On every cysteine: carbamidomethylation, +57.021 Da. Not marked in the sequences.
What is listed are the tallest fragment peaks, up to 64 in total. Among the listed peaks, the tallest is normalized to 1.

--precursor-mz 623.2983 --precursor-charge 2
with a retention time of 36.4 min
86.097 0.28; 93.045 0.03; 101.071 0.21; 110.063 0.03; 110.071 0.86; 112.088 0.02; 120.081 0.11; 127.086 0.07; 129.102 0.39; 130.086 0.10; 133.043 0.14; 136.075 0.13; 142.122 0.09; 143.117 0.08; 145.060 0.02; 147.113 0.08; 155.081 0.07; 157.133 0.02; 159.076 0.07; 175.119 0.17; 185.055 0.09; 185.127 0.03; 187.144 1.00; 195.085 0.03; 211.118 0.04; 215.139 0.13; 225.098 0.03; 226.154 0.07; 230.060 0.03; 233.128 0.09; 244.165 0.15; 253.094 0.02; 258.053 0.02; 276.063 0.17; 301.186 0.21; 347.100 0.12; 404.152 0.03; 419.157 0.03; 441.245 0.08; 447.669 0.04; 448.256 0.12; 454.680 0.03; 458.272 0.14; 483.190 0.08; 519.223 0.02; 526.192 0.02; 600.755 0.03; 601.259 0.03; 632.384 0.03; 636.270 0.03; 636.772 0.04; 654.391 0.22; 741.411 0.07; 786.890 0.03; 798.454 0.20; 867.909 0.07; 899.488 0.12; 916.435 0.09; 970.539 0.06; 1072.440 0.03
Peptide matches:
#1 CDATGSPVPSVR	99%
Modifications: only the fixed ones
Chemical formula: C50H84N16O19S
Calculated monoisotopic mass: 1244.5819 Da
Precursor mass error: +0.1 ppm
Bonds covered: 7 of 11
Source protein: Basement membrane-specific heparan sulfate proteoglycan core protein (DPMN_129146, A0A9D4H579)
Location: 727-738
Organism: Dreissena polymorpha
Peak annotations: 654.391 y6, 798.454 y8, 175.119 y1, 276.063 b2, 458.272 y4, 133.043 a1, 347.100 b3, 899.488 y9, 441.245 y4-NH3, 741.411 y7, 970.539 y10, 258.053 b2-H2O, 112.088 imm(R-NH3)

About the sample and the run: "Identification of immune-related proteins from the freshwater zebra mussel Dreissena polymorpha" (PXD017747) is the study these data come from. Sample organism: Dreissena polymorpha. Proteolysis was carried out with trypsin. MS used: Q Exactive HF.